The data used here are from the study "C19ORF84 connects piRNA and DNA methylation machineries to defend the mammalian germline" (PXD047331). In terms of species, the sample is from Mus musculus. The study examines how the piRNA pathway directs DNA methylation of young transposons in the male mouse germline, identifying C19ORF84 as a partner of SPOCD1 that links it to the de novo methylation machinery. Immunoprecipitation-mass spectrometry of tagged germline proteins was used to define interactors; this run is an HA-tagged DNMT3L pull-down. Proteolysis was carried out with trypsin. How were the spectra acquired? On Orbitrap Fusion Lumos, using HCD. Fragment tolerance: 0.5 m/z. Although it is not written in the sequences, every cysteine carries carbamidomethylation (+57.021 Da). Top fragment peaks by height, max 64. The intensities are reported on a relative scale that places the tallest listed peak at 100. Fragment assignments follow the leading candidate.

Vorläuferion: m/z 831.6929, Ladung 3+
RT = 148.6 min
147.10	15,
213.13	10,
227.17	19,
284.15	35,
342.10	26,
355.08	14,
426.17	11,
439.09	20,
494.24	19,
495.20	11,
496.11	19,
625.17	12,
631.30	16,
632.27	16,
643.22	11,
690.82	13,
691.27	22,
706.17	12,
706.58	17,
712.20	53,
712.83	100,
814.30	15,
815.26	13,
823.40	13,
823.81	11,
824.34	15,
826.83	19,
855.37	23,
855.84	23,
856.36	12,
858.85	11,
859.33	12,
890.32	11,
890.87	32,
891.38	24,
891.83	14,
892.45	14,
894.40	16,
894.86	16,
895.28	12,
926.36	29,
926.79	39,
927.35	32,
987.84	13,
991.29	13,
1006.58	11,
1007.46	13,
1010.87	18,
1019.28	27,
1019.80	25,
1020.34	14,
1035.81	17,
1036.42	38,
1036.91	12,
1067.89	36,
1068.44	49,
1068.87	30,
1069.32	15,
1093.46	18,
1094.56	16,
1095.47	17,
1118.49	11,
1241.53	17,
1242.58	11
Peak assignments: y1 at 147.10 | y4 at 494.24 | y5 at 631.30 | y7 at 891.38 | y8 at 1006.58 | y9 at 1093.46 | y15(2+) at 890.87 | y16(2+) at 926.36 | y19(2+) at 1067.89 | y19(3+) at 712.20 | b6 at 643.22 | b10 at 1019.28 | b3-18 at 342.10 | b4-18 at 439.09 | b5-18 at 496.11 | b6-18 at 625.17 | a10 or b18-18(2+) at 991.29 | y9 M+1 at 1094.56
Call: EDDPGEAASM(ox)SM(ox)FSDFLHSFLK
Assignment confidence: very high
Modified residues: oxidation on M10 and oxidation on M12 | Monoisotopic mass: 2492.0512 Da | Bonds covered: 10 of 21 | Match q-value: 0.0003 | Protein match: Nuclear pore complex protein Nup107 (Nup107, Q8BH74) | Species: Mus musculus